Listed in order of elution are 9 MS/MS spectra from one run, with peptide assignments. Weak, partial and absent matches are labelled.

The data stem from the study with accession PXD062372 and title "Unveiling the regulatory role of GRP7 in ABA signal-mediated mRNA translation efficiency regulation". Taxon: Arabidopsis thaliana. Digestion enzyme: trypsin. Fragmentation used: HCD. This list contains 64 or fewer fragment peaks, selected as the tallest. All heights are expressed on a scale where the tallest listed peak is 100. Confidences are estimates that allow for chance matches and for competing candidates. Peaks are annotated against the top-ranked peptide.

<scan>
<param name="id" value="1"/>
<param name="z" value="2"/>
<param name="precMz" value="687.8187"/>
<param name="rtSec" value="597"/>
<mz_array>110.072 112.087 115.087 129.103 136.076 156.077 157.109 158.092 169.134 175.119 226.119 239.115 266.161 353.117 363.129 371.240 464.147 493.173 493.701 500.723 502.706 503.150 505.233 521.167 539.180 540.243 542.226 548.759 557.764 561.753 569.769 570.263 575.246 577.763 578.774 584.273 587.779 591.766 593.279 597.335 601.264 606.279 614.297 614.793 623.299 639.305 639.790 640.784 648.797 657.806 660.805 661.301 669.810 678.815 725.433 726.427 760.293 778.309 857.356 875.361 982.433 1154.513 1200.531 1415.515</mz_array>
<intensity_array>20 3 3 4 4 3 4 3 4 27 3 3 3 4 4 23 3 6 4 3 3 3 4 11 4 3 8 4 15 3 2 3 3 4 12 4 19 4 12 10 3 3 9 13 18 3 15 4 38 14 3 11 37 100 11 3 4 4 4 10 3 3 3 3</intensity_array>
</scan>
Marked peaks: none
Call: no confident match
Precursor neutral mass: 1373.623 Da

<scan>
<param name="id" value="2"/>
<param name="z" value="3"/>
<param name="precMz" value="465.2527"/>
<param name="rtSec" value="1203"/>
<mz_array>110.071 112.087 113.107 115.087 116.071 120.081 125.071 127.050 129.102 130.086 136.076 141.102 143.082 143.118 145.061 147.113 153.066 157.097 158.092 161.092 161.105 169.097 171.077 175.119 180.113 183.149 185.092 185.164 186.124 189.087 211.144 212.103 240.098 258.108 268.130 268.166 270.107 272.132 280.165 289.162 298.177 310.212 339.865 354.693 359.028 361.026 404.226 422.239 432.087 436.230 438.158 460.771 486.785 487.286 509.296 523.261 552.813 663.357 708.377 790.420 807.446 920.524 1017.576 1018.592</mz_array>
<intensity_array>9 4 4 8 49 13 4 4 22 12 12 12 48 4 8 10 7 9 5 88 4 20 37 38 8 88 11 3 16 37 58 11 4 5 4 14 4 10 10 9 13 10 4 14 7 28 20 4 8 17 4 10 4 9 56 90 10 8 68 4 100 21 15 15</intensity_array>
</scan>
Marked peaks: 112.087 imm. R-17, 120.081 imm. F, 157.097 int(SP-28), 158.092 y_1-17, 161.092 a_2, 171.077 b_2-18, 175.119 y_1, 183.149 int(PI-28), 185.092 int(SP), 189.087 b_2, 211.144 int(PI), 272.132 y_2-17, 280.165 int(SPI-18), 289.162 y_2, 298.177 int(SPI), 310.212 int(PIV), 354.693 y_5^2, 404.226 y_6^2, 436.230 y_3, 460.771 y_7^2, 509.296 y_8^2, 523.261 y_4, 552.813 y_9^2, 708.377 y_5, 790.420 y_6-17, 807.446 y_6, 920.524 y_7, 1017.576 y_8
Call: TSTSPIVK[Carbamidomethyl]SFNR
ID confidence: 90%
Alternative assignments: none
Precursor neutral mass: 1392.736 Da
Stretches of unproven order: T1-S2

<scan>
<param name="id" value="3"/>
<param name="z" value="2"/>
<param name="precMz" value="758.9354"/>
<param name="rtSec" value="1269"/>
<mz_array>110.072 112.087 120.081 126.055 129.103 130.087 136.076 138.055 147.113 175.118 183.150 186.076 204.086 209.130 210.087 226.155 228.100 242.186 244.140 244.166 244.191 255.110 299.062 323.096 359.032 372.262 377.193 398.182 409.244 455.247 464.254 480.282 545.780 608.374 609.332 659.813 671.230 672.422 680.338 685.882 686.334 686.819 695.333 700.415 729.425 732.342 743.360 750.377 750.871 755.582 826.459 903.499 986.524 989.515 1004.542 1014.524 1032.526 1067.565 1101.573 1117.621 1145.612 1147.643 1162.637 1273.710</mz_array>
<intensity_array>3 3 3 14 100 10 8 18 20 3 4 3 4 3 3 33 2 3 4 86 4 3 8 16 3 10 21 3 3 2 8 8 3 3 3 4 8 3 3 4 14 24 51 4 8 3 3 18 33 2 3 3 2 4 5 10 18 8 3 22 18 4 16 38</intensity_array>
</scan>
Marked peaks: 112.087 imm. R-17, 129.103 y_1-18, 130.087 y_1-17, 136.076 imm. Y, 147.113 y_1, 226.155 y_2-18, 244.166 y_2, 372.262 y_3, 377.193 b_3, 672.422 a_6, 685.882 b_12^2, 700.415 b_6, 1004.542 a_9, 1014.524 b_9-18, 1032.526 b_9, 1117.621 a_10, 1145.612 b_10, 1273.710 b_11
Call: YGRPLLGC[Propionamide]TIKPK
ID confidence: 70%
Alternative assignments: something else [30%]
Precursor neutral mass: 1515.856 Da

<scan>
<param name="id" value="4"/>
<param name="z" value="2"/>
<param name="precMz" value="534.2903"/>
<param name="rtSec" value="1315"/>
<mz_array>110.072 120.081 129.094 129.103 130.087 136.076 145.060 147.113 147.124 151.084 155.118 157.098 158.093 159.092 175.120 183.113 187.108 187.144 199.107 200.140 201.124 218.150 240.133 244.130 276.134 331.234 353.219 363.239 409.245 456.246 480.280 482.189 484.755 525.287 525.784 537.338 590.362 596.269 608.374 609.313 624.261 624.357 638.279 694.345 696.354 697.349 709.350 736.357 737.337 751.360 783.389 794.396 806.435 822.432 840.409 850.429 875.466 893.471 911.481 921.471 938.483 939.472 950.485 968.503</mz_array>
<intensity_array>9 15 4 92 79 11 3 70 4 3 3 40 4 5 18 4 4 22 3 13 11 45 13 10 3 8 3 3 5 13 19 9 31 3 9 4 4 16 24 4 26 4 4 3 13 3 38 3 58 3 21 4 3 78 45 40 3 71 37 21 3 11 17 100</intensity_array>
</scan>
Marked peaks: 129.103 a_2, 130.087 y_1-17, 145.060 int(GS), 147.113 y_1, 157.098 b_2, 200.140 y_2-18, 201.124 y_2-17, 218.150 y_2, 244.130 b_3, 331.234 y_3, 456.246 y_9^2, 482.189 b_5, 484.755 y_10^2, 525.287 p-18^2, 596.269 a_7, 624.261 b_7, 806.435 y_8-18, 822.432 a_9, 850.429 b_9, 893.471 y_9-18, 911.481 y_9, 921.471 b_10, 950.485 y_10-18, 968.503 y_10
Call: VGSSEAALLAK and a sodium ion in place of a proton (+21.982 Da), position not fixed by the fragments
ID confidence: 90%
Alternative assignments: none
Precursor neutral mass: 1066.566 Da

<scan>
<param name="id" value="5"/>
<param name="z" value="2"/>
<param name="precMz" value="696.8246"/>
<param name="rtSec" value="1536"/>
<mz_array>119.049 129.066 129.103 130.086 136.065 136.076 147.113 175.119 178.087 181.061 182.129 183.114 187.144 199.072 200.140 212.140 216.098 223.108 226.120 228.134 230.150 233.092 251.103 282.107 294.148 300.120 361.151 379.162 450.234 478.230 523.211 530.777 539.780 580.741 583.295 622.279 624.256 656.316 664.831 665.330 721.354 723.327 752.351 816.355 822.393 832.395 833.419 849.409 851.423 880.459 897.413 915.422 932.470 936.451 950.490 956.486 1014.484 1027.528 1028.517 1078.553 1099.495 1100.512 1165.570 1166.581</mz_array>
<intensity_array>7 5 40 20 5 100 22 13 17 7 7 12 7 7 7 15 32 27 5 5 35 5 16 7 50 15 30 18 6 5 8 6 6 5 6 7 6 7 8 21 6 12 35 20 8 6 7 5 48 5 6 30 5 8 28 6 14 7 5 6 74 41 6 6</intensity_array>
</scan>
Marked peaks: 129.103 y_1-18, 130.086 y_1-17, 136.076 imm. Y, 147.113 y_1, 200.140 int(QV-28), 216.098 int(SQ), 223.108 a_2, 228.134 int(QV), 230.150 y_2-64, 233.092 b_2-18, 251.103 b_2, 294.148 y_2, 361.151 b_3-18, 379.162 b_3, 450.234 a_4, 478.230 b_4, 664.831 p-64^2, 752.351 y_7-64, 816.355 y_7, 849.409 b_8, 851.423 y_8-64, 897.413 y_8-18, 915.422 y_8, 950.490 y_9-64, 1014.484 y_9, 1078.553 y_10-64, 1099.495 b_10
Call: YSQVVSNALDM[Oxidation]K with a sodium ion in place of a proton (+21.982 Da); the site is not settled
ID confidence: 90%
Alternative assignments: none
Precursor neutral mass: 1391.635 Da

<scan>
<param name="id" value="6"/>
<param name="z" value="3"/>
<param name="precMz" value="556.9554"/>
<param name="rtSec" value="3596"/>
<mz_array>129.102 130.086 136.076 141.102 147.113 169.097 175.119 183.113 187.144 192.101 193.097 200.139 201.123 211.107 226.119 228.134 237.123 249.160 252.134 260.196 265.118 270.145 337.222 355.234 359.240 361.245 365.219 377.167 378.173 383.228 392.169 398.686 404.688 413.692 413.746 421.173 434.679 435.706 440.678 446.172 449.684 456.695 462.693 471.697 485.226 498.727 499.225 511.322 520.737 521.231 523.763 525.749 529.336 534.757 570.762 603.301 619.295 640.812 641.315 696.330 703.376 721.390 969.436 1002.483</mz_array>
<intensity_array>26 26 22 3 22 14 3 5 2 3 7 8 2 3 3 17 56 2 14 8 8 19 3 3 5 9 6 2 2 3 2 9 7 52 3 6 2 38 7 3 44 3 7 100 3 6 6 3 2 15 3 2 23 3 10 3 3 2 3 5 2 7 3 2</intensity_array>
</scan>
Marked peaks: 129.102 y_1-18, 130.086 y_1-17, 136.076 imm. Y, 147.113 y_1, 237.123 a_2, 252.134 int(PAT-18), 260.196 y_2, 265.118 b_2, 270.145 int(PAT), 355.234 y_7-18^2, 361.245 y_3, 383.228 int(PATL), 511.322 y_5-18, 523.763 y_10-18^2, 529.336 y_5
Call: TYLNLPSDVVPATLK plus a calcium ion in place of two protons (+37.947 Da), site not determined
ID confidence: 40%
Alternative assignments: something else [60%]
Precursor neutral mass: 1667.844 Da

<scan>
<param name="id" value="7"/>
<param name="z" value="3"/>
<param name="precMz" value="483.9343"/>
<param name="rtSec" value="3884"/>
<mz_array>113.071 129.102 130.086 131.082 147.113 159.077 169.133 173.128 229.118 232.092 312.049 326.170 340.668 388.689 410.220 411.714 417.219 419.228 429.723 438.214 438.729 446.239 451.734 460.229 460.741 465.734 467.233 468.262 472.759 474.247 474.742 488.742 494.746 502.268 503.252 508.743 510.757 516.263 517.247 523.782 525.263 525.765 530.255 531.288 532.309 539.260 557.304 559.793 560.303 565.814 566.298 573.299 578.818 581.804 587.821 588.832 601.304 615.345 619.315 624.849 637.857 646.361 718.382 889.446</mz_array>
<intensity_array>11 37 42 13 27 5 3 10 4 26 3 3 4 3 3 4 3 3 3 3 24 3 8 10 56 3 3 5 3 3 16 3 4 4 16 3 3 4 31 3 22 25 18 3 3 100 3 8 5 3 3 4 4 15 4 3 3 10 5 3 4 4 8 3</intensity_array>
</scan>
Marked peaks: none
Call: unidentified
Precursor neutral mass: 1448.781 Da

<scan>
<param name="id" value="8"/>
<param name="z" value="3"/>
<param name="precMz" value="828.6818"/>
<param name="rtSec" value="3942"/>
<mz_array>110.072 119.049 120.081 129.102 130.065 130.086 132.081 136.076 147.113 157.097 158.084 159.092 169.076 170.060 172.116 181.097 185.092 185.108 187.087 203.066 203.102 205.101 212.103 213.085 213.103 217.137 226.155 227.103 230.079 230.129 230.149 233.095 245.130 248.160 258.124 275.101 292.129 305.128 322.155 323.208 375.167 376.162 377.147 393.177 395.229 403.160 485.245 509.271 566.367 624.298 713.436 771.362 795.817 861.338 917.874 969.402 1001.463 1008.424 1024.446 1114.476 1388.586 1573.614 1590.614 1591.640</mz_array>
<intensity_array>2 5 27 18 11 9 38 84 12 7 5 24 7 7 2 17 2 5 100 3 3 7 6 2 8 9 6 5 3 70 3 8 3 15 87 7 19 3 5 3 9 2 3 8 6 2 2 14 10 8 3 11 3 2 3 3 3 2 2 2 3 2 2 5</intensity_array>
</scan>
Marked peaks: 120.081 imm. F, 129.102 y_1-18, 130.086 y_1-17, 136.076 imm. Y, 147.113 y_1, 159.092 imm. W, 203.066 int(SD), 205.101 int(TM-28), 217.137 int(MI-28), 230.079 int(DN), 230.129 a_2, 230.149 y_2-18, 233.095 int(TM), 245.130 int(MI), 248.160 y_2, 258.124 b_2, 292.129 int(YQ), 375.167 int(YQT-18), 377.147 int(FDN), 393.177 int(YQT), 395.229 y_3, 509.271 y_4, 624.298 y_5, 771.362 y_6, 795.817 y_13^2, 917.874 y_15^2, 1001.463 y_8, 1590.614 y_13
Call: AWYQTMISDSDYTEFDNFTK plus a sodium ion in place of a proton (+21.982 Da), site not determined
ID confidence: 85%
Alternative assignments: something else [15%]
Precursor neutral mass: 2483.024 Da

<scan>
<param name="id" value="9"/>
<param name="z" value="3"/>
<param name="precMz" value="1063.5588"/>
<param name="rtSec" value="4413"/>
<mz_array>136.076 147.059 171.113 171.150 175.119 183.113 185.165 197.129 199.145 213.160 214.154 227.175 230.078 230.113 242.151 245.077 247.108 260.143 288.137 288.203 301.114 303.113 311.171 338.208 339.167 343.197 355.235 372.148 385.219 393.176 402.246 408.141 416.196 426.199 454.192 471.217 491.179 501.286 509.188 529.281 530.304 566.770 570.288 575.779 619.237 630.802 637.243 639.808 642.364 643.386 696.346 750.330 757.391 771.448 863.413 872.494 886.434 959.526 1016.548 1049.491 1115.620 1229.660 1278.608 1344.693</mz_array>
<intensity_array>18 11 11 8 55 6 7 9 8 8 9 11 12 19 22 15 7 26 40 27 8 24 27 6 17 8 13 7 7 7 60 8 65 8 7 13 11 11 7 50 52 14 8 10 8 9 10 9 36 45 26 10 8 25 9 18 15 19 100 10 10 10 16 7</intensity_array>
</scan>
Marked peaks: 136.076 imm. Y, 171.113 int(VA), 171.150 int(VV-28), 175.119 y_1, 185.165 int(LV-28), 199.145 int(VV), 213.160 int(LV), 214.154 int(QL-28), 227.175 int(LI), 230.078 int(DN), 230.113 int(TQ), 242.151 int(QL), 245.077 int(DE), 260.143 a_2, 288.137 b_2, 288.203 y_2, 301.114 int(ADN), 303.113 int(C[Propionamide]Q), 343.197 int(TQI), 355.235 int(QLI), 385.219 y_3-17, 393.176 int(YTQ), 402.246 y_3, 408.141 int(DEY), 416.196 b_3, 501.286 a_4, 509.188 int(DEYT), 529.281 b_4, 530.304 y_4, 642.364 b_5, 643.386 y_5, 757.391 b_6, 771.448 y_6, 872.494 y_7, 886.434 b_7, 959.526 y_8, 1016.548 y_9, 1049.491 b_8, 1115.620 y_10, 1229.660 y_11, 1278.608 b_10, 1344.693 y_12
Call: LC[Propionamide]QLIDEYTQILVVAADNVGSTQLQNIR
ID confidence: 35%
Alternative assignments: IC[Propionamide]QLIDEYTQILVVAADNVGSTQLQNIR [35%]; something else [30%]
Precursor neutral mass: 3187.655 Da